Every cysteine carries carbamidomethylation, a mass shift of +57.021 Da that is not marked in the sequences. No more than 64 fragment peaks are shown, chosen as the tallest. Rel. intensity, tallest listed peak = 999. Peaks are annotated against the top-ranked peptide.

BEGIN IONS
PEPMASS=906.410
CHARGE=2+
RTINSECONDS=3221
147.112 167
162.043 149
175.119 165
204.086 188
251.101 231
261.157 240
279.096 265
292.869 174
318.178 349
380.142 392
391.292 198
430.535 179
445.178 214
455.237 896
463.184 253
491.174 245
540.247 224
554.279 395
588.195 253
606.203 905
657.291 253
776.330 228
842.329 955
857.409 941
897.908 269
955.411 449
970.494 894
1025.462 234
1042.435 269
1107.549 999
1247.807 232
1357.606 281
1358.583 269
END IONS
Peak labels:
* 147.112 = y1 +K
* 261.157 = y2 +N
* 318.178 = y3 +G
* 455.237 = y4 +H
* 657.291 = y6 +SD
* 857.409 = y8 +SL
* 970.494 = y9 +L
* 1107.549 = y10 +H
* 554.279 = y10^2
* 491.174 = b4
* 606.203 = b5 +D
* 842.329 = b7 +VH
* 955.411 = b8 +L
* 1042.435 = b9 +S
* 1357.606 = b12 +LSD
* 776.330 = b14^2 +HG
* 588.195 = b5-H2O
* 463.184 = a4
* 897.908 = prec-NH3^2
* 251.101 = internal-YD-CO
* 279.096 = internal-YD
* 380.142 = internal-DTY
Candidate: [-17.0265]-QDTYDVHLSLSDHGNK [high, 99%]
Modified residues: cyclisation to pyroglutamate on the N-terminus
Chemical formula: C77H114N22O29
Bonds covered: 11 of 15
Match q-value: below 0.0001
From protein: Cadherin-3 (CDH3, P22223)
Taxon: Homo sapiens
Residues the ladder does not order: Q1-Y4, S11-D12

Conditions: Species: Homo sapiens. Sample conditions: material: retinal pigment epithelium, organelle-enriched fraction; clinical group: early AMD (Minnesota Grading System stage 2). Protease for the digest: trypsin. Analysis was carried out on Orbitrap Fusion Lumos.